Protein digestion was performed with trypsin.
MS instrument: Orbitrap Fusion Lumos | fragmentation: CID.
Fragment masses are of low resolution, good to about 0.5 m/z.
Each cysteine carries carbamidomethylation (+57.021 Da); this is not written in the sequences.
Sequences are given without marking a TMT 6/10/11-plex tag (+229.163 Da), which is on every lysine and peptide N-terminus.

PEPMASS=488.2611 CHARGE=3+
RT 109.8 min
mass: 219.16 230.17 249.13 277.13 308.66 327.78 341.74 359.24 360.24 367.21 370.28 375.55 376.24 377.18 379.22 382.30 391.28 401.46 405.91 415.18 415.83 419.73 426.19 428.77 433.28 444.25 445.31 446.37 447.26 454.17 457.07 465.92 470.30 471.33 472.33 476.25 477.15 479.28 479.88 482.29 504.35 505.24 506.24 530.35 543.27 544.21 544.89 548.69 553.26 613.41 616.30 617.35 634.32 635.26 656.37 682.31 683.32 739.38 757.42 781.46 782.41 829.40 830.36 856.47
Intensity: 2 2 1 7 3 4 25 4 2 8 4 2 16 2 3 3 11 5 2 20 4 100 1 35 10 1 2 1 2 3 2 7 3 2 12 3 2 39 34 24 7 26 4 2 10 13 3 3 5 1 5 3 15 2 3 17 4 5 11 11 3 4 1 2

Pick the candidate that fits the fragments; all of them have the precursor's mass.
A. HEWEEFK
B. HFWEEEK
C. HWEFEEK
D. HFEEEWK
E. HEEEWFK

Answer: C
Matched b and y ions: 11 for A, 10 for B, 15 for C, 4 for D and 8 for E.

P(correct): 0.99
Assignments: 479.88 is b5++, 505.24 is y2, 341.74 is b3++, 482.29 is p-H2O+++, 415.18 is b4++, 682.31 is b3, 376.24 is y1, 634.32 is y3, 544.21 is b6++, 391.28 is y4++, 781.46 is y4, 367.21 is b1, 277.13 is b2++, 553.26 is b2, 616.30 is y3-H2O, 829.40 is b4, 683.32 is b3 isotope, 359.24 is y1-NH3, 506.24 is y2 isotope, 782.41 is y4 isotope, 635.26 is y3 isotope, 377.18 is y1 isotope, 830.36 is b4 isotope